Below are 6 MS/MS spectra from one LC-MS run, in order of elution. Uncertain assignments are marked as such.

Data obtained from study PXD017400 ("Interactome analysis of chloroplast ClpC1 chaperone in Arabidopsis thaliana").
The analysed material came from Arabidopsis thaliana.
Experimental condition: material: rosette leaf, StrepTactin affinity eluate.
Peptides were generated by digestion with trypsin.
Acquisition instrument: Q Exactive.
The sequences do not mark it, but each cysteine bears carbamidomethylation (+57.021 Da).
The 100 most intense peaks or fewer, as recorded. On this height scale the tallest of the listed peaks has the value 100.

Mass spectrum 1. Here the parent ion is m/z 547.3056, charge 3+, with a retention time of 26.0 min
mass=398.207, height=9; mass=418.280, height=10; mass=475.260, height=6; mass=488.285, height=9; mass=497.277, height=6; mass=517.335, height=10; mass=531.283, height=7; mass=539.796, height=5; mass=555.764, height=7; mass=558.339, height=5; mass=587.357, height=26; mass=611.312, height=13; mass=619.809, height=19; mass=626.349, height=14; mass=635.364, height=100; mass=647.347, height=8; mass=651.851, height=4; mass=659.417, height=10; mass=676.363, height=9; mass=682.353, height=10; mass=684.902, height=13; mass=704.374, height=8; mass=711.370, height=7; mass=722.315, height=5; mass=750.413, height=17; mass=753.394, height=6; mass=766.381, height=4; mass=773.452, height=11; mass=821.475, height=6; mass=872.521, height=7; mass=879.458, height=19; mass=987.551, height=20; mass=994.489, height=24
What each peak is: -
Suggested sequence: unassigned

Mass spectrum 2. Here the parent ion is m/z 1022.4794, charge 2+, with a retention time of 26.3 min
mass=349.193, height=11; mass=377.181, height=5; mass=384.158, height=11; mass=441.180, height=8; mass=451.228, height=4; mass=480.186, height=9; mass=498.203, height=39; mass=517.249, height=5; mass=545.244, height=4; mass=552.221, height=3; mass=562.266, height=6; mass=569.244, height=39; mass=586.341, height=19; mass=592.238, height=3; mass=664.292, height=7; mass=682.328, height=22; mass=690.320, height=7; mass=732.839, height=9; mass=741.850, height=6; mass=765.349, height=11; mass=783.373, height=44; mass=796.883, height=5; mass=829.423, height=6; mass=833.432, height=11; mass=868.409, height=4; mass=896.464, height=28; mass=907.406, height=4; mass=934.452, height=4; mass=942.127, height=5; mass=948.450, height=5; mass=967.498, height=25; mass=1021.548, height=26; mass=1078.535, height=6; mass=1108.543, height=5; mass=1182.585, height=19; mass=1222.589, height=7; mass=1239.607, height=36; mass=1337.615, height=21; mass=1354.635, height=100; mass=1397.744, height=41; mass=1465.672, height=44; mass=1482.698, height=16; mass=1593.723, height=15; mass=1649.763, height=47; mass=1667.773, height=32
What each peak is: -
Suggested sequence: unidentified

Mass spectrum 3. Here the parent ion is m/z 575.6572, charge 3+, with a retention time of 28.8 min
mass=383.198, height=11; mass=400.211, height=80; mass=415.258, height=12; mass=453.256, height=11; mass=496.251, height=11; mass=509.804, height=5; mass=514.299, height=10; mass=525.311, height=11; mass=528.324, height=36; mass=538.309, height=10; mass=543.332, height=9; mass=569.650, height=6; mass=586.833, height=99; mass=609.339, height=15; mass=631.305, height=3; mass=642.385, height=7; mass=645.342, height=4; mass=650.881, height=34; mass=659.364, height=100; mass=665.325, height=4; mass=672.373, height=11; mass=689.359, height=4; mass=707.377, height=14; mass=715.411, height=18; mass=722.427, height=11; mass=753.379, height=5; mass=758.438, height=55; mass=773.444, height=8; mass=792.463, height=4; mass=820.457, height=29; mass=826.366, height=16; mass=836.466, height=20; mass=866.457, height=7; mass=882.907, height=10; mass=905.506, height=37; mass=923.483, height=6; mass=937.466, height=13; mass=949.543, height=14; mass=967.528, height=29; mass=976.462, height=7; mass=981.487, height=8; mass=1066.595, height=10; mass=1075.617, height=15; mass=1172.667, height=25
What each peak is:
y4	528.324
y5 +M	659.364
y6 +V	758.438
y7 +F	905.506
y7^2	453.256
y8^2 +L	509.804
y9 +G	1075.617
y9^2	538.309
y10 +P	1172.667
y10^2	586.833
y11^2 +K	650.881
y12^2 +E	715.411
b7	707.377
b8 +L	820.457
b9 +F	967.528
b10 +V	1066.595
y3-17	383.198
b7-18	689.359
a8	792.463
precursor-18^3	569.650
int. PGLFVM	645.342
Suggested sequence: [Gln->pyro-Glu]-QAIEKPGLFVMKPQR 0.99
Intensity explained: 65% | Order not fixed by the main ion series: Q1-I3, K12-R15

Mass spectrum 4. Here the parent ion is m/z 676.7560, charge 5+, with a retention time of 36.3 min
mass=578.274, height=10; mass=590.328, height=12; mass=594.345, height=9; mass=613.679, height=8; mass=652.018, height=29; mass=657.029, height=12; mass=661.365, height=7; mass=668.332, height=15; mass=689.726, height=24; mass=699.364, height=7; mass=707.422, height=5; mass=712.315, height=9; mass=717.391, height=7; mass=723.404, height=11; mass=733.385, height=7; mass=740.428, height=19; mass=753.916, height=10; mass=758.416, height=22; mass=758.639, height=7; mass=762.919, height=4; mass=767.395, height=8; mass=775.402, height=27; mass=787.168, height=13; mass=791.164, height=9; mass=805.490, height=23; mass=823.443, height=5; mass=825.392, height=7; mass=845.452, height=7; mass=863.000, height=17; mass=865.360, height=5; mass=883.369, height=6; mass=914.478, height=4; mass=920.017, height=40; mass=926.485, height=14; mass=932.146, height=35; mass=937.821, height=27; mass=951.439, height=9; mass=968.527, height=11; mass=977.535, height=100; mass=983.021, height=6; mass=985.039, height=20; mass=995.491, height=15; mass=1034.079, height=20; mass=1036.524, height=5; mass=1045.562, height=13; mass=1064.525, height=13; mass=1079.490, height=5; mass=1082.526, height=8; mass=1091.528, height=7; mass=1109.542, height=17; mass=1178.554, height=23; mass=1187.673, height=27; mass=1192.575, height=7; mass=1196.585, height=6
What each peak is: -
Suggested sequence: unknown

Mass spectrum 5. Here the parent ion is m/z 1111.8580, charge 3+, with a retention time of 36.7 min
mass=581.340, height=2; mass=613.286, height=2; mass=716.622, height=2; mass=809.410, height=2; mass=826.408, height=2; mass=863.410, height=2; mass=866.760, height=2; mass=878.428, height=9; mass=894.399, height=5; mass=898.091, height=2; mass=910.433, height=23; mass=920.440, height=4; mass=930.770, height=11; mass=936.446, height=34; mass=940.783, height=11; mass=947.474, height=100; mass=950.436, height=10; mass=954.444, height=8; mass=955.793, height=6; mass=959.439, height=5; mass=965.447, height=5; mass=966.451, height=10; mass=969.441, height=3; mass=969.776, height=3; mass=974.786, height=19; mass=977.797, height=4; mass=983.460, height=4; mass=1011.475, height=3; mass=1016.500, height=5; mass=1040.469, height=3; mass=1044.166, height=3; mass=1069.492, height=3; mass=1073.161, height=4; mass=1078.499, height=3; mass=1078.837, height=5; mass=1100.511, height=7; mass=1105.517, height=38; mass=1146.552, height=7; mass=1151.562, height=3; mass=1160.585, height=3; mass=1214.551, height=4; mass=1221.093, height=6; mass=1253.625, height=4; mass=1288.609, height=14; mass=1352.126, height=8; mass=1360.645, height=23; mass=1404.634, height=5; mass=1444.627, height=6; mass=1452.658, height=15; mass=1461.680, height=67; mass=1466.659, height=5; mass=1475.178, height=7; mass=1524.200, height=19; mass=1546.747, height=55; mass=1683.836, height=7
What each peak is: -
Suggested sequence: unassigned

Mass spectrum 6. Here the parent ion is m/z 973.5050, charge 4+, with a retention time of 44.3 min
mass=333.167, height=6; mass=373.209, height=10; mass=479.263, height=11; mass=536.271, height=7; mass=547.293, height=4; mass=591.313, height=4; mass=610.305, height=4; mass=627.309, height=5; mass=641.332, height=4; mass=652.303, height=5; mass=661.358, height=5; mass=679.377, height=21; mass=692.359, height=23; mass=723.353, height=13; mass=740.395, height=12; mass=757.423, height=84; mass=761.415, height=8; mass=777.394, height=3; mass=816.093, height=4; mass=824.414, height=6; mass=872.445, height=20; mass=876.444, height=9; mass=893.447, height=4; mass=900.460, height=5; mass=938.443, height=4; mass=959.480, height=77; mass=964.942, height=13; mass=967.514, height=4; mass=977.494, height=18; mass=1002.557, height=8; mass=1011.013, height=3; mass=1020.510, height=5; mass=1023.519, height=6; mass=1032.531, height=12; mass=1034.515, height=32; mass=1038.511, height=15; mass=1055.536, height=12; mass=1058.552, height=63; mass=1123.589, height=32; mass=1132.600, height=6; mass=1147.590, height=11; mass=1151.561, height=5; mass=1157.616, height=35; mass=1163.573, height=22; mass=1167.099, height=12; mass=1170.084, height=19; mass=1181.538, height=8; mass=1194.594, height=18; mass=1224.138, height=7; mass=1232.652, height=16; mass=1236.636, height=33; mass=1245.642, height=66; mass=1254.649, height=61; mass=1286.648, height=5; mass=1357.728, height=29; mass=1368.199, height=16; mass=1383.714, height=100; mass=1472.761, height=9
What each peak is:
y7	757.423
y8 +D	872.445
y9 +S	959.480
y10 +V	1058.552
y11 +V	1157.616
y12 +E	1286.648
y13 +P	1383.714
y13^2	692.359
b9	1055.536
b18^2	1002.557
b24^2	1254.649
y7-17	740.395
y24-18^2	1170.084
b9-17	1038.511
b21-17^2	1123.589
b22-17^2	1167.099
b24-18^2	1245.642
Suggested sequence: QFGIPHLFDLPIRPTLSASGDSGTPEVVSDPLSDVAR 0.90
Intensity explained: 61% | Taxon: Arabidopsis thaliana | Order not fixed by the main ion series: Q1-D9, L10-A18, S19-T24, P31-R37
Probable co-eluting peptide: VIENANVIMATYEDPLLGDVQVYPEK/3 at m/z 974.16, with y3 373.209, y4 536.271, y8 977.494, y9 1034.515, y13 1472.761